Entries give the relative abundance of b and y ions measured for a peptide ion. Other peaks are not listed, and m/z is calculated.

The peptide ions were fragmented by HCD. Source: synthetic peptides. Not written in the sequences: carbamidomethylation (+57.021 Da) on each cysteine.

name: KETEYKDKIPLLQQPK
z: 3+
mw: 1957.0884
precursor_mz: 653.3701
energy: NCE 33
peak_list:
- [147.11, 13, "y1"]
- [244.17, 22, "y2"]
- [258.14, 8, "b2"]
- [359.19, 3, "b3"]
- [372.22, 9, "y3"]
- [412.26, 45, "y7^2"]
- [447.71, 1, "b7^2"]
- [468.80, 1, "y8^2"]
- [488.24, 3, "b4"]
- [500.28, 8, "y4"]
- [511.76, 17, "b8^2"]
- [568.30, 29, "b9^2"]
- [613.37, 24, "y5"]
- [616.83, 2, "b10^2"]
- [651.30, 5, "b5"]
- [673.37, 2, "b11^2"]
- [726.45, 15, "y6"]
- [729.91, 2, "b12^2"]
- [735.94, 3, "y12^2"]
- [779.39, 5, "b6"]
- [793.94, 2, "b13^2"]
- [800.46, 2, "y13^2"]
- [823.50, 100, "y7"]
- [850.98, 4, "y14^2"]
- [894.42, 8, "b7"]
- [915.50, 4, "y15^2"]
- [936.59, 6, "y8"]
- [1022.52, 7, "b8"]
- [1064.68, 1, "y9"]
- [1135.60, 10, "b9"]
- [1179.71, 2, "y10"]
- [1307.80, 1, "y11"]

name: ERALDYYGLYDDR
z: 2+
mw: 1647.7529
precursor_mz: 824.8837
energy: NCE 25
peak_list:
- [175.12, 41, "y1"]
- [286.15, 6, "b2"]
- [290.15, 100, "y2"]
- [357.19, 1, "b3"]
- [405.17, 2, "y3"]
- [470.27, 2, "b4"]
- [585.30, 74, "b5"]
- [681.32, 1, "y5"]
- [738.34, 7, "y6"]
- [748.36, 3, "b6"]
- [760.36, 51, "y12^2"]
- [901.41, 6, "y7"]
- [911.43, 4, "b7"]
- [968.45, 3, "b8"]
- [1064.47, 58, "y8"]
- [1081.53, 3, "b9"]
- [1179.50, 7, "y9"]
- [1244.59, 2, "b10"]
- [1292.58, 2, "y10"]
- [1359.62, 56, "b11"]
- [1363.62, 7, "y11"]
- [1474.65, 20, "b12"]

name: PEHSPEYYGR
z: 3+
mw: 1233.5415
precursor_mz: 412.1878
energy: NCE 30
peak_list:
- [175.12, 18, "y1"]
- [182.58, 2, "b3^2"]
- [198.11, 4, "y3^2"]
- [226.10, 7, "b4^2"]
- [227.10, 18, "b2"]
- [232.14, 39, "y2"]
- [274.63, 7, "b5^2"]
- [279.64, 4, "y4^2"]
- [339.15, 26, "b6^2"]
- [364.16, 20, "b3"]
- [392.68, 21, "y6^2"]
- [395.20, 91, "y3"]
- [451.19, 41, "b4"]
- [504.73, 18, "y8^2"]
- [558.27, 100, "y4"]
- [677.29, 23, "b6"]
- [687.31, 30, "y5"]
- [784.36, 14, "y6"]
- [840.35, 3, "b7"]
- [871.39, 6, "y7"]

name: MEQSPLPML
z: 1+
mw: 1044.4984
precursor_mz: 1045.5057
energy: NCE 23
peak_list:
- [261.09, 1, "b2"]
- [263.14, 1, "y2"]
- [360.20, 33, "y3"]
- [389.15, 6, "b3"]
- [473.28, 2, "y4"]
- [476.18, 18, "b4"]
- [570.33, 67, "y5"]
- [573.23, 12, "b5"]
- [657.36, 20, "y6"]
- [686.32, 100, "b6"]
- [783.37, 4, "b7"]
- [785.42, 11, "y7"]
- [914.41, 27, "b8"]

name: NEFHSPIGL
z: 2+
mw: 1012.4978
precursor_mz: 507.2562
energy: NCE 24
peak_list:
- [132.10, 25, "y1"]
- [189.12, 100, "y2"]
- [244.09, 10, "b2"]
- [302.21, 2, "y3"]
- [308.13, 1, "b5^2"]
- [356.66, 3, "b6^2"]
- [399.26, 5, "y4"]
- [413.20, 5, "b7^2"]
- [441.71, 6, "b8^2"]
- [450.23, 1, "y8^2"]
- [486.29, 4, "y5"]
- [528.22, 7, "b4"]
- [615.25, 17, "b5"]
- [623.35, 2, "y6"]
- [712.30, 5, "b6"]
- [770.42, 17, "y7"]
- [825.39, 91, "b7"]
- [882.41, 29, "b8"]
- [899.46, 2, "y8"]